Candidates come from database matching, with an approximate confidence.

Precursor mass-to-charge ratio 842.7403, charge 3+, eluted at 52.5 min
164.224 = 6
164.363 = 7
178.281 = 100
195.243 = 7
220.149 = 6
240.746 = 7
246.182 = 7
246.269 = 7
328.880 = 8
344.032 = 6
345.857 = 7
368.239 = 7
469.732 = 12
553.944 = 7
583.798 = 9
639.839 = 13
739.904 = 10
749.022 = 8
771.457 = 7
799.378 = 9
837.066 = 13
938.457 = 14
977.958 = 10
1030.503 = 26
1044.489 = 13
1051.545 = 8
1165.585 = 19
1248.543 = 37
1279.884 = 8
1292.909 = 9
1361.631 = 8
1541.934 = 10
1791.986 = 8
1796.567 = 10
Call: KPTPEAAENLNIGM[Oxidation]DEDIYYVK, highly likely, 90%
Formula: C111H172N26O39S | Explained intensity: 37% | Protein match: Uncharacterized HTH-type transcriptional regulator YydK (yydK, Q45591) | Position in protein: 103-124 | Species: Bacillus subtilis
Annotation:
m/z 246.182: y_2
m/z 469.732: b_9²⁺
m/z 639.839: b_12²⁺
m/z 799.378: b_15²⁺
m/z 837.066: precursor-NH3³⁺
m/z 938.457: b_9
m/z 977.958: b_18²⁺
m/z 1044.489: y_8
m/z 1051.545: b_10
m/z 1165.585: b_11
m/z 1248.543: y_10
m/z 1361.631: y_11

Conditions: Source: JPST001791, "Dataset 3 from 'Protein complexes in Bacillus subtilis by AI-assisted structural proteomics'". The sample derives from Bacillus subtilis subsp. subtilis str. 168. Sample details: strain: 168; material: cells, soluble proteome; treatment: in-cell crosslinking with DSSO; extract: crosslinked peptides enriched by cation exchange and size exclusion chromatography. Digest: trypsin. The instrument was Orbitrap Fusion Lumos.